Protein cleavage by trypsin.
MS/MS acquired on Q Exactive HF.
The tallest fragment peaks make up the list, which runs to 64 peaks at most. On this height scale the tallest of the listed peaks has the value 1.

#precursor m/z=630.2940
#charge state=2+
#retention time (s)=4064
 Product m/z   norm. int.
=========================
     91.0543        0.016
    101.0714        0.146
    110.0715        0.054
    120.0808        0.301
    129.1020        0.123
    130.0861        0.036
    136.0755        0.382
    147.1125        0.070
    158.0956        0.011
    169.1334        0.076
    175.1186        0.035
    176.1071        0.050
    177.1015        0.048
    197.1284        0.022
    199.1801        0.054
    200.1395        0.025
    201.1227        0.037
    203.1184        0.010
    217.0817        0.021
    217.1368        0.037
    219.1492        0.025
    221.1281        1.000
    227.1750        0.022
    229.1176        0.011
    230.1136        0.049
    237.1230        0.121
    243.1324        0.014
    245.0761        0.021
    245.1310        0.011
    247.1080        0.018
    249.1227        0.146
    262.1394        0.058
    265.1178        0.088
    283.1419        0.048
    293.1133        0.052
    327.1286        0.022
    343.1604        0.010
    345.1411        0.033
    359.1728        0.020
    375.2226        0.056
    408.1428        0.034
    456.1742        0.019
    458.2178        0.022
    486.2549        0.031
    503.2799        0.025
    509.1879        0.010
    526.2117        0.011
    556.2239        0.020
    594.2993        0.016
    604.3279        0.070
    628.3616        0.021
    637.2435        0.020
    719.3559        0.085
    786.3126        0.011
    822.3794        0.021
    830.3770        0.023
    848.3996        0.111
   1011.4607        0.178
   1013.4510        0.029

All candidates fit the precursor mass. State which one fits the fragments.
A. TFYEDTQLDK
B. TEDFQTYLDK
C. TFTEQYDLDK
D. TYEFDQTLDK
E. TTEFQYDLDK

A fits best. The b and y ions that match come to 9 for A, 3 for B, 5 for C, 6 for D and 3 for E.

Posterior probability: 99%
Assigned peaks: imm(Q) (101.07), imm(F) (120.08), y1-H2O (129.10), y1-NH3 (130.09), imm(Y) (136.08), y1 (147.11), internal-LD-CO (201.12), internal-DT (217.08), a2 (221.13), internal-LD (229.12), internal-TQ (230.11), internal-ED (245.08), b2 (249.12), y2 (262.14), internal-YE-CO (265.12), internal-YE (293.11), internal-DTQ-H2O (327.13), internal-DTQ (345.14), y3 (375.22), y4-NH3 (486.25), y4 (503.28), internal-YEDT (509.19), y5 (604.33), y6 (719.36), y7 (848.40), y8 (1011.46)